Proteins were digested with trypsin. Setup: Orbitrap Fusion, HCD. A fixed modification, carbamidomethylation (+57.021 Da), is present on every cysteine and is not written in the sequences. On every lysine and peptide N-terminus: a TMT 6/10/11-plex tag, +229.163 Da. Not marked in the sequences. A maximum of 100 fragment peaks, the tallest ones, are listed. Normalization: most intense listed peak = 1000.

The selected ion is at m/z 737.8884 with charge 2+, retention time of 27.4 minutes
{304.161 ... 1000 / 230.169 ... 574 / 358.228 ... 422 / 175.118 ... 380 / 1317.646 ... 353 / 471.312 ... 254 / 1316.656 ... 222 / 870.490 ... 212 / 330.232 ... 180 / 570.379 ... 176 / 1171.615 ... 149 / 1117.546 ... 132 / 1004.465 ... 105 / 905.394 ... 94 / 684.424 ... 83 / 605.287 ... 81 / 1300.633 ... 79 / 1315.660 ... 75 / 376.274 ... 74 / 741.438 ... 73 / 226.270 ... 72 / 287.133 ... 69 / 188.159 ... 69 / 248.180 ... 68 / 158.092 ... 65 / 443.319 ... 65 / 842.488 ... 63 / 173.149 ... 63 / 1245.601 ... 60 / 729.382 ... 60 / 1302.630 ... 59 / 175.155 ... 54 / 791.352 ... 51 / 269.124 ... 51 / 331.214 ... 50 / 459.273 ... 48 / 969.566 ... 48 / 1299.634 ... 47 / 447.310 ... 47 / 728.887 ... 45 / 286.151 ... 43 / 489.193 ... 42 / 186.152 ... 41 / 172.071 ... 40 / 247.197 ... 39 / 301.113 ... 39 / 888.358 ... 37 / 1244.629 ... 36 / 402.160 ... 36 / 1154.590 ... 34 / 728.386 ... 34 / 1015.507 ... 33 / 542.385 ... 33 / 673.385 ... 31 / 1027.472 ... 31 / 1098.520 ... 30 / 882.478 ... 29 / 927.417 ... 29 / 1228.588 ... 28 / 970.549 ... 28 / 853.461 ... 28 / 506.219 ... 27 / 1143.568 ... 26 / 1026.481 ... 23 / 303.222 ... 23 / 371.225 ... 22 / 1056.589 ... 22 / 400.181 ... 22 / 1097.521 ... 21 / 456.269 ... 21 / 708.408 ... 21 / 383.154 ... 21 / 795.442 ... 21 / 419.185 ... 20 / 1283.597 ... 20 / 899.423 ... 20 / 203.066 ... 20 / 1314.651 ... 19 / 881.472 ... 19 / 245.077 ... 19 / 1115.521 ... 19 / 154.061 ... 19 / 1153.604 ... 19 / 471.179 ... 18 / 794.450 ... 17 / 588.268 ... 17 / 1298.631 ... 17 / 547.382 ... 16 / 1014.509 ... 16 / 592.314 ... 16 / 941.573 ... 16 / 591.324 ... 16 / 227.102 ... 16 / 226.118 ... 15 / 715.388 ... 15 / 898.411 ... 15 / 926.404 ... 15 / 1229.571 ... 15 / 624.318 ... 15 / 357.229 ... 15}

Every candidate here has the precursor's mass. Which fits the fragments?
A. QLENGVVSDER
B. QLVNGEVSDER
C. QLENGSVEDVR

B: QLVNGEVSDER. The matched b and y ions number 14 for A, 17 for B and 6 for C.

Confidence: very strong
What each peak is: 304.161 [y2], 230.169 [cleaved tag], 358.228 [b1], 175.118 [y1], 471.312 [b2], 870.490 [b6], 330.232 [a1], 570.379 [b3], 1171.615 [b9], 1117.546 [y10], 1004.465 [y9], 905.394 [y8], 684.424 [b4], 605.287 [y5], 741.438 [b5], 287.133 [y2-17], 158.092 [y1-17], 443.319 [a2], 842.488 [a6], 729.382 [precursor-18^2 iso1], 791.352 [y7], 728.887 [precursor-18^2], 286.151 [y2-18], 489.193 [y4-17], 172.071 [internal NG], 301.113 [internal NGE], 888.358 [y8-17], 402.160 [y3-17], 1154.590 [b9-17], 542.385 [a3], 853.461 [b6-17], 506.219 [y4], 1056.589 [b8], 400.181 [internal VNGE], 419.185 [y3], 203.066 [internal SD], 245.077 [internal DE], 1153.604 [b9-18]